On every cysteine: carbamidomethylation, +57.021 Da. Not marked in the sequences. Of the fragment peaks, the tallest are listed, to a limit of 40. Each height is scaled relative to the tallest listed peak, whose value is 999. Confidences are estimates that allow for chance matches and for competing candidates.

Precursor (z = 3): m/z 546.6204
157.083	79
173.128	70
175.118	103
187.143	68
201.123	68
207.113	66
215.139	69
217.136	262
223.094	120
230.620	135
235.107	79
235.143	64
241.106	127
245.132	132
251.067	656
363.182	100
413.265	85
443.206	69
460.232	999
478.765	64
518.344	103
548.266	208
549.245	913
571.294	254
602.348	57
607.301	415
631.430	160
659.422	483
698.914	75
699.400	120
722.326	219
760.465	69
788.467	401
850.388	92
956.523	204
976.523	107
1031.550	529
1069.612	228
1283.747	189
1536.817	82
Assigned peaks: {"175.118": "y1", "363.182": "y3", "460.232": "y4", "230.620": "y4 2+", "607.301": "y5", "722.326": "y6", "850.388": "y7", "659.422": "b5", "788.467": "b6", "1031.550": "b8", "443.206": "y4-NH3", "631.430": "a5", "760.465": "a6"}
Rank 1: IRYLLEQDFPGMR
Estimated confidence: high, 99%
Modified residues: none | Formula: C74H116N20O20S | Calculated monoisotopic mass: 1636.8395 Da | Explained intensity: 45% | Bond coverage: 7 of 12 | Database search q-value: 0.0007 | Residues whose order the peaks leave open: I1-L5, G11-M12

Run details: Sample organism: Homo sapiens. Experimental condition: material: kidney glomeruli (laser-microdissected, FFPE biopsy); clinical group: membranous nephropathy. Cleavage enzyme: trypsin. Recorded on Q Exactive.